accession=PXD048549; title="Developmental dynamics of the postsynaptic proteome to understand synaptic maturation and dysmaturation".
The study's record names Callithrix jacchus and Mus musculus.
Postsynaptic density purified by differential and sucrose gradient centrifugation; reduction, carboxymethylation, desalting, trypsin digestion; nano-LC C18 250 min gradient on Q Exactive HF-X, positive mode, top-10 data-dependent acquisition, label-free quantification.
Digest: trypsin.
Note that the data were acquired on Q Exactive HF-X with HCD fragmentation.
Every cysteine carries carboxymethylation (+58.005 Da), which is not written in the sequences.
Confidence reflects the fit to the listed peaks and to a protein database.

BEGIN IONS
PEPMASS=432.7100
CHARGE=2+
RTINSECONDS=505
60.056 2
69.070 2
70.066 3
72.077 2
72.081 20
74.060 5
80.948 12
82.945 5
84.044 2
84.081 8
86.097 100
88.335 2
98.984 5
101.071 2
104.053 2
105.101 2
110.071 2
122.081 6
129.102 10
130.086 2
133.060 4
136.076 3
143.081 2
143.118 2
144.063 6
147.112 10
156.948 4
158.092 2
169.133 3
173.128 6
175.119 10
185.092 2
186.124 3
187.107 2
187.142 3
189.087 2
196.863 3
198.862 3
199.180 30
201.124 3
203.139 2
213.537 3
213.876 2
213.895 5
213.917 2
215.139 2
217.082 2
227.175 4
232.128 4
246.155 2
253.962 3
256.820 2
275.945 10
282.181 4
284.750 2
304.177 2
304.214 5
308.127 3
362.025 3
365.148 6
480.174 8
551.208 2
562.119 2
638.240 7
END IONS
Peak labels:
86.097,L/I immonium
199.180,a(2)+
129.102,y(1)-H2O+
147.112,y(1)+
480.174,y(4)+
84.081,K-NH3 immonium
638.240,y(6)+
365.148,y(3)+
173.128,int IS-CO
227.175,b(2)+
201.124,int IS
308.127,y(2)+
130.086,y(1)-NH3+
551.208,y(5)+
First choice: IISAN[Deamidated]GCK (prob. 0.90)
Modifications: deamidation on N5
Calculated mass: 863.4059 Da
Matched intensity: 52%
Cleavages seen: 6 of 7
Order not fixed by the main ion series: none